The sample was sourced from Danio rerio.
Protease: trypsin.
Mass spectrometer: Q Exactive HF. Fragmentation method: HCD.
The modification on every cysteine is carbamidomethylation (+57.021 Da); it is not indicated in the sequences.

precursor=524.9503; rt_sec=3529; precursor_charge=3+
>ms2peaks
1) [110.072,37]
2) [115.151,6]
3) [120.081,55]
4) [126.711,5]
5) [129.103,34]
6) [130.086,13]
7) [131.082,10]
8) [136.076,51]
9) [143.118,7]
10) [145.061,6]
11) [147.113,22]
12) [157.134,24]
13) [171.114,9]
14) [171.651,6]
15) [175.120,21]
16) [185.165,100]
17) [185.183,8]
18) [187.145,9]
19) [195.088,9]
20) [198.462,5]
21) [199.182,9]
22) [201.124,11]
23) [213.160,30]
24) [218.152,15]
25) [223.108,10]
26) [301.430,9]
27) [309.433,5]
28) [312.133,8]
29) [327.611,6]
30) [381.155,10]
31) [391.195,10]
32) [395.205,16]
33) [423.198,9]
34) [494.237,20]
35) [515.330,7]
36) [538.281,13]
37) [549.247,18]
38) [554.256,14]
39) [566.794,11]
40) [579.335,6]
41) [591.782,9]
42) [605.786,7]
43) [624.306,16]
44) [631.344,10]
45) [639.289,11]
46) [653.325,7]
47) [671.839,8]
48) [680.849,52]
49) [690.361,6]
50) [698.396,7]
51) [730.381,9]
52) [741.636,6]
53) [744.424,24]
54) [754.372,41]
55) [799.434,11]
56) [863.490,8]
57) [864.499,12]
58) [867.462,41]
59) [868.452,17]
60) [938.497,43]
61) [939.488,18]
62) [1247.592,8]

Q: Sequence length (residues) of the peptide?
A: A total of 14 residues.

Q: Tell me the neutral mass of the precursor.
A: It comes to 1571.829 Da, via (m/z − 1.00728) × 3.

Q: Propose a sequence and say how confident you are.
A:
1) LVIDGHAITVYSER - 0.99

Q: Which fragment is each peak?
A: 175.120 y1 | 391.195 y3 | 554.256 y4 | 653.325 y5 | 754.372 y6 | 867.462 y7 | 938.497 y8 | 538.281 y9²⁺ | 566.794 y10²⁺ | 1247.592 y11 | 624.306 y11²⁺ | 680.849 y12²⁺ | 730.381 y13²⁺ | 213.160 b2 | 671.839 y12-H2O²⁺ | 185.165 a2 | 195.088 internal GH | 201.124 internal TV | 381.155 internal DGHA | 423.198 internal IDGH | 110.072 immonium H | 136.076 immonium Y